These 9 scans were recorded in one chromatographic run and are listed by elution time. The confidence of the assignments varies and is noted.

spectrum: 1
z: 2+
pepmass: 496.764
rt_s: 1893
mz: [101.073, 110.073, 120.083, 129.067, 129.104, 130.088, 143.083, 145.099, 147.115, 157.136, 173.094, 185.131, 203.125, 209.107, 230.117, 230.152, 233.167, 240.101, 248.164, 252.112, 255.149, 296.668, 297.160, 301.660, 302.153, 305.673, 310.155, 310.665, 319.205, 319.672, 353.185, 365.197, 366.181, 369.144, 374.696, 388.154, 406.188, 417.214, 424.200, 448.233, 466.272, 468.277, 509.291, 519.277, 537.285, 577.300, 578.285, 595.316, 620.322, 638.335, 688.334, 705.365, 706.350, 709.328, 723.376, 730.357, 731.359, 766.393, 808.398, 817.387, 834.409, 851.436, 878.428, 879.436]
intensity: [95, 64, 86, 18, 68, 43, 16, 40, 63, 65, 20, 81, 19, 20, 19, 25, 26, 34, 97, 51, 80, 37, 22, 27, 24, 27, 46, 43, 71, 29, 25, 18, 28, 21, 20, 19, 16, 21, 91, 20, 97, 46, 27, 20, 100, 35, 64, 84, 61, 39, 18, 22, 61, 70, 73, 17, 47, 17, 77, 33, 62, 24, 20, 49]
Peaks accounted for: 147.115 is y1 +K; 578.285 is y5; 709.328 is y6 +M; 808.398 is y7 +V; 879.436 is y8 +A; 185.131 is b2 +LA; 129.104 is y1-H2O; 130.088 is y1-NH3; 157.136 is a2; 101.073 is Q immonium
Top candidate: LAVMSQSEK, probable
Modifications: none
Probable second peptide in the scan: TAHNLTQQEFATK [z=3] - 173.094 is b2; 248.164 is y2; 310.155 is b3; 424.200 is b4; 466.272 is y4; 537.285 is b5; 595.316 is y5; 638.335 is b6; 723.376 is y6; 766.393 is b7; 851.436 is y7

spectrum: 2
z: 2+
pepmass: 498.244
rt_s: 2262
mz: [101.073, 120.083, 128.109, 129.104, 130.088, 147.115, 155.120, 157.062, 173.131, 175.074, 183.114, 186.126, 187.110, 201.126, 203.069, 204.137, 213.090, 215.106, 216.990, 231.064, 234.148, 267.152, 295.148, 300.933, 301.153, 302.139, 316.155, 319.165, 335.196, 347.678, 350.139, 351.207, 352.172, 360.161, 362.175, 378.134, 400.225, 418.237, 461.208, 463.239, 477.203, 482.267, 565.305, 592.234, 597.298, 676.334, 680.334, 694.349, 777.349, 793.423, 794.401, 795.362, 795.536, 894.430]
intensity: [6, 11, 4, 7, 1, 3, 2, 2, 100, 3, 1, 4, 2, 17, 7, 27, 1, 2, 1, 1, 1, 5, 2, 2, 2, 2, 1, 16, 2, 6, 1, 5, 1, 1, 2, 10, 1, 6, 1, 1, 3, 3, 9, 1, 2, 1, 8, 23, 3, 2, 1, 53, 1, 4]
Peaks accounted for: 147.115 is y1 +K; 204.137 is y2 +G; 694.349 is y6; 347.678 is y6++; 793.423 is y7 +V; 203.069 is b2 +DS; 302.139 is b3 +V; 129.104 is y1-H2O; 130.088 is y1-NH3; 186.126 is y2-H2O; 187.110 is y2-NH3; 676.334 is y6-H2O; 175.074 is a2; 362.175 is internal VDF; 378.134 is internal DFD; 477.203 is internal VDFD; 120.083 is F immonium
Top candidate: DSVDFDIGK, possible or DSVDFIDGK, unlikely
The order of two neighbouring residues is in doubt.

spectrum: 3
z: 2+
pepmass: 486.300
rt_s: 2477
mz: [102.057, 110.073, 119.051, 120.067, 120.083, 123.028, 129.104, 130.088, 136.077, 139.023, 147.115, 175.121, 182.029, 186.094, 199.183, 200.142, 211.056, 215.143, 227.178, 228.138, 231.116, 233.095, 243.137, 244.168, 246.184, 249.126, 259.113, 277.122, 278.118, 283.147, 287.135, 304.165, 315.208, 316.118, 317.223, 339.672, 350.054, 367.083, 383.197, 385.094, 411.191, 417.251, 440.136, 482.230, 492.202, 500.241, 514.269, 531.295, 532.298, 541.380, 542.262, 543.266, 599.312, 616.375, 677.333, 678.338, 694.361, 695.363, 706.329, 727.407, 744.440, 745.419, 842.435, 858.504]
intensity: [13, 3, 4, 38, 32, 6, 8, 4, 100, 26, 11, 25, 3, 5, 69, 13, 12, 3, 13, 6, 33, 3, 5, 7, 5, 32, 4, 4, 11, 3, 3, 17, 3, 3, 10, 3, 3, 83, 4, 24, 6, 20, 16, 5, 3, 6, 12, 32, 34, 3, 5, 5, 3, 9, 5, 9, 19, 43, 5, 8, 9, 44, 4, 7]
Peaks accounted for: 147.115 is y1 +K; 246.184 is y2 +V; 317.223 is y3 +A; 244.168 is y5++ +GL; 616.375 is y6 +E; 745.419 is y7 +E; 858.504 is y8 +I; 227.178 is b2 +LI; 129.104 is y1-H2O; 130.088 is y1-NH3; 727.407 is y7-H2O; 199.183 is a2; 102.057 is E immonium
Top candidate: LIEEGLAVK, probable
Modifications: none

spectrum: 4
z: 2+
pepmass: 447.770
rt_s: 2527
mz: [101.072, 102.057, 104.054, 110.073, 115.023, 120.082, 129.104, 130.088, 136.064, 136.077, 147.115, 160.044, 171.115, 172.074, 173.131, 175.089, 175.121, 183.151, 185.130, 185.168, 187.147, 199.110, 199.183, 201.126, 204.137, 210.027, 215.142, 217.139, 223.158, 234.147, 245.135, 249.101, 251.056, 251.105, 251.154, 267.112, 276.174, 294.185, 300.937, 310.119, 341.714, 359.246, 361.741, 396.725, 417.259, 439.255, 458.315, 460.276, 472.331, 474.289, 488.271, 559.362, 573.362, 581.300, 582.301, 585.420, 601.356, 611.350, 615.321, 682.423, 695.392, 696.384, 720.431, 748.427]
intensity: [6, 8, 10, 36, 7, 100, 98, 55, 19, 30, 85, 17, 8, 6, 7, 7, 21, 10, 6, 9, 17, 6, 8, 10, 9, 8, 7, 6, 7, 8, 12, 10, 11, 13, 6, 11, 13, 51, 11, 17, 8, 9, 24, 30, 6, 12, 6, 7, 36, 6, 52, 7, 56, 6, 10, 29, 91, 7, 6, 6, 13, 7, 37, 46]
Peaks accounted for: 147.115 is y1 +K; 294.185 is y2 +F; 488.271 is b4; 601.356 is b5 +I; 748.427 is b6 +F; 129.104 is y1-H2O; 130.088 is y1-NH3; 276.174 is y2-H2O; 460.276 is a4; 573.362 is a5; 720.431 is a6; 439.255 is precursor-NH3++; 104.054 is M immonium; 120.082 is F immonium
Top candidate: RLSMIFK, unlikely or RMSIIFK, unlikely
More than one sequence is compatible with the scan.

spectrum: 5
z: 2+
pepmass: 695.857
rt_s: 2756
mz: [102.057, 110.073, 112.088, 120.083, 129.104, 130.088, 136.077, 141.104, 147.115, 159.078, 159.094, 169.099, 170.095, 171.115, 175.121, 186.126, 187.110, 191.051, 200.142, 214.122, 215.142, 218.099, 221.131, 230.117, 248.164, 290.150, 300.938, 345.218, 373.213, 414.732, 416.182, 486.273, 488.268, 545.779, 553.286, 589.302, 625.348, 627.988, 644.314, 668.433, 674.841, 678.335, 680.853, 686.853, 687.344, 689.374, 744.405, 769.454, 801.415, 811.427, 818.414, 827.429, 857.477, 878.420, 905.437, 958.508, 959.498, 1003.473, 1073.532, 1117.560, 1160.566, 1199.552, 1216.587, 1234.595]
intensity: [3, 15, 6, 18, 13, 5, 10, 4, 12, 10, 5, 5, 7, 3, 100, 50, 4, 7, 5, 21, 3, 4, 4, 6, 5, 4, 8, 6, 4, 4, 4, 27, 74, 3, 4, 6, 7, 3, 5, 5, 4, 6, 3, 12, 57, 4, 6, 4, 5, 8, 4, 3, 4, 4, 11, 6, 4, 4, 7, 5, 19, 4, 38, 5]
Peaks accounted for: 175.121 is y1 +R; 290.150 is y2 +D; 486.273 is y4 +PV; 414.732 is y6++ +WR; 488.268 is y7++ +F; 545.779 is y8++ +D; 589.302 is y9++ +S; 214.122 is b2 +NV; 416.182 is b4 +SD; 905.437 is b7 +FWR; 1216.587 is b10 +PVD; 625.348 is y5-NH3; 811.427 is y6-NH3; 958.508 is y7-NH3; 1073.532 is y8-NH3; 1160.566 is y9-NH3; 1199.552 is b10-NH3; 186.126 is a2; 686.853 is precursor-H2O++; 687.344 is precursor-NH3++; 169.099 is internal VS-H2O; 187.110 is internal VS; 112.088 is R-NH3 immonium; 120.083 is F immonium; 159.094 is W immonium
Top candidate: NVSDFWRPVDR, probable
Modifications: none

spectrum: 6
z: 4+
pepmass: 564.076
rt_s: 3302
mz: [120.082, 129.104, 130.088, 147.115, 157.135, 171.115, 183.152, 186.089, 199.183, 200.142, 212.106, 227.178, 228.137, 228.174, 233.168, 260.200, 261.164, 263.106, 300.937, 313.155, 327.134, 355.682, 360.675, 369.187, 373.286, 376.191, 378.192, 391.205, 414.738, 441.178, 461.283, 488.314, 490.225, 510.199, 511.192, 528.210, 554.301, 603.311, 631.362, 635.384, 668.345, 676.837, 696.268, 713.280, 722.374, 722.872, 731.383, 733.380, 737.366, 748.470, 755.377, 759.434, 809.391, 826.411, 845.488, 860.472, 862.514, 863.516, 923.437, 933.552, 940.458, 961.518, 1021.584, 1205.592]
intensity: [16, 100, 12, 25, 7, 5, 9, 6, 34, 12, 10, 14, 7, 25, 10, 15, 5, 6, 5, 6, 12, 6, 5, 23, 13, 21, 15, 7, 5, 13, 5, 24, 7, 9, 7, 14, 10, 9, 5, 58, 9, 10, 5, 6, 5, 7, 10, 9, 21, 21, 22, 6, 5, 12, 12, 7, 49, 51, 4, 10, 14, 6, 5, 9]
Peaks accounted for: none made
Top candidate: unknown

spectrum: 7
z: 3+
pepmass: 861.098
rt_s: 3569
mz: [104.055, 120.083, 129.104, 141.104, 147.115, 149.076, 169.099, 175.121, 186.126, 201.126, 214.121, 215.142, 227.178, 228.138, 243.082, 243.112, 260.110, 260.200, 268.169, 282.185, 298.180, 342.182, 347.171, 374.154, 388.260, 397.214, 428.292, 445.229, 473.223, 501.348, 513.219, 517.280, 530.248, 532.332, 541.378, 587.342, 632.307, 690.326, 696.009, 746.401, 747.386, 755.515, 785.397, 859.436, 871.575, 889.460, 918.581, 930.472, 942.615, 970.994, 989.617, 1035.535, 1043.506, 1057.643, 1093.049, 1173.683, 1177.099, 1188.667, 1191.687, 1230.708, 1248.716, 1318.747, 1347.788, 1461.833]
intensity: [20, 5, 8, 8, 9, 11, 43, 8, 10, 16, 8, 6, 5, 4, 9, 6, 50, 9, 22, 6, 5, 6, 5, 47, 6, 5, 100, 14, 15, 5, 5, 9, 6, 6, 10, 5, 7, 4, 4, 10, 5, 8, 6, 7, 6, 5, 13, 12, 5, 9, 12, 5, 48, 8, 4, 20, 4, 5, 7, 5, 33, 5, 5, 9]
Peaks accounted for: 175.121 is y1 +R; 1035.535 is y8; 1043.506 is y17++; 397.214 is b4; 201.126 is a2; 298.180 is a3; 104.055 is M immonium
Top candidate: DIPAVPENMDLHDVMDEMIIKR, possible

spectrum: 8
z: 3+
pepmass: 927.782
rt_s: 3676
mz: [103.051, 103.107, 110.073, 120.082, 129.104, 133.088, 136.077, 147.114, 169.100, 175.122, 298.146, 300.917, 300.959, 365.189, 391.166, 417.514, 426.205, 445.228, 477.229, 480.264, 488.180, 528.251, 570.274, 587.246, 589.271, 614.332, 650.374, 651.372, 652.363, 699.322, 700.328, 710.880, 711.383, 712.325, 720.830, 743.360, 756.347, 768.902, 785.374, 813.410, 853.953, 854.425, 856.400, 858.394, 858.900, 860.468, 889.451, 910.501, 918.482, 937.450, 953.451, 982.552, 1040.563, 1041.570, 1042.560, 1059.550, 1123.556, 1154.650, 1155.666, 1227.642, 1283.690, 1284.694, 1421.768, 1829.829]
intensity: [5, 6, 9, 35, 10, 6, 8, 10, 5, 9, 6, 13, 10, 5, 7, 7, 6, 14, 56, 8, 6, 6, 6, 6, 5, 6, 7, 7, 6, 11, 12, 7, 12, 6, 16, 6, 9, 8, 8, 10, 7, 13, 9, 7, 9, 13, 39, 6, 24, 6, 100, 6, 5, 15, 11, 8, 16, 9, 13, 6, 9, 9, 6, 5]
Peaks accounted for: none made
Top candidate: unknown

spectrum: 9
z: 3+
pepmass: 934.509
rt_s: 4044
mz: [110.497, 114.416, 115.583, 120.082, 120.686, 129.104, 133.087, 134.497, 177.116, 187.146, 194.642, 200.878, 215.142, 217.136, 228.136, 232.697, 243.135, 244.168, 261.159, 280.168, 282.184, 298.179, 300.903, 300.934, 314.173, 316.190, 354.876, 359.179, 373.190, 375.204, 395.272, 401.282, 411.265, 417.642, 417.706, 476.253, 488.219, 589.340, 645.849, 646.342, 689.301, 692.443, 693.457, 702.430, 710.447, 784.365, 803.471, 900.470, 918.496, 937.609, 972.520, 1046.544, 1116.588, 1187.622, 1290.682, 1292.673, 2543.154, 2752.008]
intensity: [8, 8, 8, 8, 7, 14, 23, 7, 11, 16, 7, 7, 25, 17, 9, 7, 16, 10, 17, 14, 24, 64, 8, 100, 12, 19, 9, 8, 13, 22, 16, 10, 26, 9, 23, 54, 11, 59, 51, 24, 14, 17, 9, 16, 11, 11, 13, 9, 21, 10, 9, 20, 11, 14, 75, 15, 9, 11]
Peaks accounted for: 261.159 is y2 +NK; 375.204 is y3 +N; 476.253 is y4 +T; 589.340 is y5 +L; 702.430 is y6 +I; 803.471 is y7 +T; 918.496 is y8 +D; 1046.544 is y9 +Q; 1290.682 is y11 +PF; 645.849 is y11++; 215.142 is b2 +IT; 316.190 is b3 +T; 710.447 is b7; 129.104 is y1-H2O; 298.179 is b3-H2O; 411.265 is b4-H2O; 692.443 is b7-H2O; 187.146 is a2; 228.136 is internal IGG; 282.184 is internal PLA; 359.179 is internal GGLM; 373.190 is internal QPF; 395.272 is internal LPLA; 488.219 is internal DQPF; 120.082 is F immonium
Top candidate: ITTLPLAIGGLMSDQPFQDTILTNNK, probable
Modifications: none

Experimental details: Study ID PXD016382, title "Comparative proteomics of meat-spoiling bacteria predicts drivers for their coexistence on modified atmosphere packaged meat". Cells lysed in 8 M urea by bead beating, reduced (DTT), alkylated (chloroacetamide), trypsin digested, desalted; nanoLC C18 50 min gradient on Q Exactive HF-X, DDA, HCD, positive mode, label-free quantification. Cleavage enzyme: trypsin. The peptide ions were fragmented by HCD; the mass spectrometer was Q Exactive HF-X.